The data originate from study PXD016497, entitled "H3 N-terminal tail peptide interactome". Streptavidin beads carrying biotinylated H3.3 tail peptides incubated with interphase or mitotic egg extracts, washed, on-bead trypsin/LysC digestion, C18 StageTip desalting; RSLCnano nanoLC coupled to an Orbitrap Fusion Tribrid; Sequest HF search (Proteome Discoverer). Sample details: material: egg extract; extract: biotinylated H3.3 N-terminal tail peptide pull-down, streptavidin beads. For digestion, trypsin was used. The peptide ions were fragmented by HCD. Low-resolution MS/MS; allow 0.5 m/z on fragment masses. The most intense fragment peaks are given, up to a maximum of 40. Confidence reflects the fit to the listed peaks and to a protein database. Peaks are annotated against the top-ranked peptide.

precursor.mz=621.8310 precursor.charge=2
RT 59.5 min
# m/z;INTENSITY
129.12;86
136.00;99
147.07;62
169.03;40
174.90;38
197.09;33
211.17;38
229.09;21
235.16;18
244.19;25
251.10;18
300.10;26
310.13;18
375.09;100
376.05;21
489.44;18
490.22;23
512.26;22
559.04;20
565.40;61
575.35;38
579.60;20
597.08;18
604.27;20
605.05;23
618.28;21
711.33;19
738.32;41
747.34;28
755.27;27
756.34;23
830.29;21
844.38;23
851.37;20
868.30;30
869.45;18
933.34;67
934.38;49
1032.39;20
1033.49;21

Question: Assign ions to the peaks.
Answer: y1 +K = 147.07 | y3 +PM = 375.09 | y4 +D = 490.22 | y5 +K = 618.28 | y6 +E = 747.34 | y7 +W = 933.34 | y8 +V = 1032.39 | y9^2+ +P = 565.40 | b2 +LP = 211.17 | b3 +V = 310.13 | b7 = 868.30 | y1-18 = 129.12 | b7-17 = 851.37 | y3 M+1 = 376.05 | b7 M+1 = 869.45 | y7 M+1 = 934.38

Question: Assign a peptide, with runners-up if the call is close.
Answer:
- LPVWEKDPMK (0.99)

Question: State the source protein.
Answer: TRPM8 channel-associated factor homolog (tcaf, Q5XHI4), residues 885 to 894 (other genes whose proteins hold it: 2).

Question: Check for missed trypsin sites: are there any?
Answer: Missed sites: 1, after K6.